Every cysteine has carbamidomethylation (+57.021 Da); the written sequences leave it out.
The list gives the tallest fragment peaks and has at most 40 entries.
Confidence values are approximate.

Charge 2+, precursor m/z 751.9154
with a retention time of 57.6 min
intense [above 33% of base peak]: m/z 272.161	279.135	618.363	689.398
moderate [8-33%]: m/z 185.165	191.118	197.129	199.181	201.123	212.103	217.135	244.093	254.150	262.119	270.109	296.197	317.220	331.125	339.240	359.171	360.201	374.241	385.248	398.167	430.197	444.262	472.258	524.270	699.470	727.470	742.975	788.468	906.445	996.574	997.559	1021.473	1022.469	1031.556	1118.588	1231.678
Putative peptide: TGIISNEVAPFGGIK (confident)
Precursor mass error: +1.5 ppm
Intensity explained: 51%
Cleavages seen: 8 of 14
Neutral mass: 1501.816 Da
Residues the ladder does not order: T1-I3, N6-E7, P10-F11, G13-K15
Interpreted peaks:
201.12,internal IS
244.09,internal NE
254.15,b3-18
262.12,internal FGG
272.16,b3
317.22,y3
331.13,internal SNE
359.17,internal PFGG
374.24,y4
385.25,b4
430.20,internal SNEV
472.26,internal PFGGI
618.36,y6
689.40,y7
788.47,y8
1031.56,y10
1118.59,y11
1231.68,y12

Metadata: Proteomics of empty E. coli prey bdelloplasts left after predation by a Bdellovibrio bacteriovorus mutant lacking the MIDAS adhesin gene bd0875. The aim was to show that predator proteins secreted during failed invasion remain in the dead prey. A single enriched sample was analysed. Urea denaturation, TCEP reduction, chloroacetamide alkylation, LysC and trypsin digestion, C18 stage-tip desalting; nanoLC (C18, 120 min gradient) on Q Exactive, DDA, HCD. Sample details: organism: Escherichia coli prey with Bdellovibrio bacteriovorus predator; strain: B. bacteriovorus HD100 Δbd0875 on E. coli S17-1; material: empty bdelloplasts enriched by Percoll gradient; genotype: predator deletion of bd0875 (MIDAS adhesin). Digested with trypsin. MS instrument: Q Exactive | fragmentation: HCD.